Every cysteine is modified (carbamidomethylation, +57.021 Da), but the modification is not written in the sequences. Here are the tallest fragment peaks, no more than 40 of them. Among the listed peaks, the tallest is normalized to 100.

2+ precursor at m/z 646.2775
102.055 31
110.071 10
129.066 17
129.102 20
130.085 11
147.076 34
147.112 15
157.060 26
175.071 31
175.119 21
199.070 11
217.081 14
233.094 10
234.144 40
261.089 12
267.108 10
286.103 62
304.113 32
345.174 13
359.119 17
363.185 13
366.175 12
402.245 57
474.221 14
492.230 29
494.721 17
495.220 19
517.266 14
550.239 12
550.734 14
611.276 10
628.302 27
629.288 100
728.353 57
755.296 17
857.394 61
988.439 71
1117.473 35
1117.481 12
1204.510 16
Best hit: SSEMEVHEESK, confident
Mods: none; Molecular formula: C51H82N14O23S; Theoretical neutral mass: 1290.5398 Da; Error: +0.5 ppm; Cleavages seen: 10 of 10; Precursor neutral mass: 1290.540 Da; Order not shown by the fragments: none
Peaks accounted for:
102.055 31 imm E
110.071 10 imm H
129.066 17 ?
129.102 20 y(1)-18
130.085 11 y(1)-17
147.076 34 a(2)
147.112 15 y(1)
157.060 26 b(2)-18
175.071 31 b(2)
175.119 21 ?
199.070 11 internal-SE-18
217.081 14 internal-SE
233.094 10 internal-EM-28
234.144 40 y(2)
261.089 12 internal-EM
267.108 10 internal-HE
286.103 62 b(3)-18
304.113 32 b(3)
345.174 13 y(3)-18
359.119 17 ?
363.185 13 y(3)
366.175 12 internal-EVH
402.245 57 ?
474.221 14 y(4)-18
492.230 29 y(4)
494.721 17 y(8)^2
495.220 19 internal-EVHE
517.266 14 ?
550.239 12 y(9)-18^2
550.734 14 y(9)-17^2
611.276 10 y(5)-18
628.302 27 ?
629.288 100 y(5)
728.353 57 y(6)
755.296 17 ?
857.394 61 y(7)
988.439 71 y(8)
1117.473 35 ?
1117.481 12 y(9)
1204.510 16 y(10)

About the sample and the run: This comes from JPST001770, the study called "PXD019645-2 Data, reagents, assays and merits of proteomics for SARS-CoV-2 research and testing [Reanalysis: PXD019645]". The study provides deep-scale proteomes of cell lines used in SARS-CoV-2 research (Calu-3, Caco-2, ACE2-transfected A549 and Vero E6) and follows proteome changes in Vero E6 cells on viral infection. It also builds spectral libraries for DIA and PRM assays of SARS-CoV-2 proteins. The digestion used trypsin. These spectra were measured on Orbitrap Fusion Lumos.